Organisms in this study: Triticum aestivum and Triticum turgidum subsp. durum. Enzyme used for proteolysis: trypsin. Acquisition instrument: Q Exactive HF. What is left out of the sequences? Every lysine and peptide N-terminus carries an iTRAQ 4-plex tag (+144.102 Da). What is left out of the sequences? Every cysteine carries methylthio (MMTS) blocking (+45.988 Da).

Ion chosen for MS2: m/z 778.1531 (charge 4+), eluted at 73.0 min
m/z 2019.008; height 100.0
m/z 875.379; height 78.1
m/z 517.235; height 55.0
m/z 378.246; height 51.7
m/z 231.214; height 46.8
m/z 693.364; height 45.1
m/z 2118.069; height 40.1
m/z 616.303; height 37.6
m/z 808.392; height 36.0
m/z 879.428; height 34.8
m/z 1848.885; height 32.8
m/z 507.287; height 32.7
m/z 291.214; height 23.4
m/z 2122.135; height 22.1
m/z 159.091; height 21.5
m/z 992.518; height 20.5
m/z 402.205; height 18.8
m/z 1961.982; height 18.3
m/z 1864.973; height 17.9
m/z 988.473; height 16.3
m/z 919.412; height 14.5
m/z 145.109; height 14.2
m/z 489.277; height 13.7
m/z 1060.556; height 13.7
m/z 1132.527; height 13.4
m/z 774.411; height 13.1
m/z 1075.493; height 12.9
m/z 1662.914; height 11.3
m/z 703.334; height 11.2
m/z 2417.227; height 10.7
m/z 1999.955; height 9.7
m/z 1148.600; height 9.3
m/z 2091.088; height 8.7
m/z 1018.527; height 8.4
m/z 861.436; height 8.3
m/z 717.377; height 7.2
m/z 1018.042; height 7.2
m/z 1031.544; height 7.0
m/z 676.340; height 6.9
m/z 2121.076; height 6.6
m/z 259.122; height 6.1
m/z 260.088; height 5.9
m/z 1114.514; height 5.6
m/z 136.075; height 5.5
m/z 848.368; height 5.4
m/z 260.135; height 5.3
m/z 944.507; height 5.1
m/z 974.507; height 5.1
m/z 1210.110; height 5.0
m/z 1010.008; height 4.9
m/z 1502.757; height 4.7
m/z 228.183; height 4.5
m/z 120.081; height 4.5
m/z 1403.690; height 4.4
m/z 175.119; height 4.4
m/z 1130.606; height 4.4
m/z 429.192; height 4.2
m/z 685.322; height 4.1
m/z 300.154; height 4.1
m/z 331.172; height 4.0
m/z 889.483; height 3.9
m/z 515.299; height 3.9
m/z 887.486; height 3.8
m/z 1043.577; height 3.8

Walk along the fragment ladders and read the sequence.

The precursor at m/z 778.1531 with charge 4+ has a neutral mass of 3108.583 Da.

y ladder as read from the C-terminus, with water plus a proton (19.018) as the base:
y1 291.214: +272.196 = K(+144.10)
y2 378.246: +87.032 = S
y3 507.287: +129.041 = E
y4 693.364: +186.077 = W
y5 808.392: +115.028 = D
y6 879.428: +71.036 = A
y7 992.518: +113.090 = L/I
y? 1148.600: +156.082 = a gap that could be R, or G + V
y? 1662.914: +514.314 = a gap of unknown composition
y? 1864.973: +202.059 = a gap that could be A + M, or D + S
Delta mass, final y ion to intact peptide (MH+): 1244.62 = a gap of unknown composition

From a start of one proton (1.007), the b ions read from the N-terminal end:
b1 260.135: +259.128 = D with the terminal +144.10
b2 331.172: +71.037 = A
b3 402.205: +71.033 = A
b4 517.235: +115.030 = D
b5 616.303: +99.068 = V
b6 703.334: +87.031 = S
b8 875.379: +172.045 = a gap that could be D + G
b9 988.473: +113.094 = L/I
b10 1075.493: +87.020 = S
b11 1132.527: +57.034 = G
b? 1961.982: +829.455 = a gap of unknown composition
b? 2019.008: +57.026 = G
b? 2118.069: +99.061 = V
b? 2417.227: +299.158 = a gap that could be L/I + W

b 1132.527 plus y 1864.973 differs from the neutral mass plus two protons by 113.10 = L/I

These singly charged ions give only part of the sequence: DAADVS[gap 172.045]LSGL[gap 202.059][gap 514.314]GVLADWESK. Each L may be isoleucine.

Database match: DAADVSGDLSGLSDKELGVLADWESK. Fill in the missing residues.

GD accounts for the 172.045 gap (calc. 172.048).
SD accounts for the 202.059 gap (calc. 202.059).
K[+144.1021]EL accounts for the 514.314 gap (calc. 514.324).
The whole peptide comes to 3108.583 Da, against 3108.583 measured.

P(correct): 0.99
Ion assignments:
m/z 291.214: y1 +K
m/z 378.246: y2 +S
m/z 507.287: y3 +E
m/z 693.364: y4 +W
m/z 808.392: y5 +D
m/z 879.428: y6 +A
m/z 992.518: y7 +L
m/z 1148.600: y9 +GV
m/z 1662.914: y12 +KEL
m/z 889.483: y13^2 +D
m/z 1864.973: y14 +S
m/z 1018.042: y16^2 +GL
m/z 2122.135: y17 +S
m/z 260.135: b1 +D
m/z 331.172: b2 +A
m/z 402.205: b3 +A
m/z 517.235: b4 +D
m/z 616.303: b5 +V
m/z 703.334: b6 +S
m/z 875.379: b8 +GD
m/z 988.473: b9 +L
m/z 1075.493: b10 +S
m/z 1132.527: b11 +G
m/z 1848.885: b16
m/z 1961.982: b17 +L
m/z 2019.008: b18 +G
m/z 1010.008: b18^2
m/z 2118.069: b19 +V
m/z 2417.227: b22 +LAD
m/z 489.277: y3-18
m/z 676.340: y4-17
m/z 974.507: y7-18
m/z 1130.606: y9-18
m/z 685.322: b6-18
m/z 1114.514: b11-18
m/z 260.088: int. SGD
m/z 300.154: int. ELG
m/z 159.091: imm W
m/z 145.109: intact tag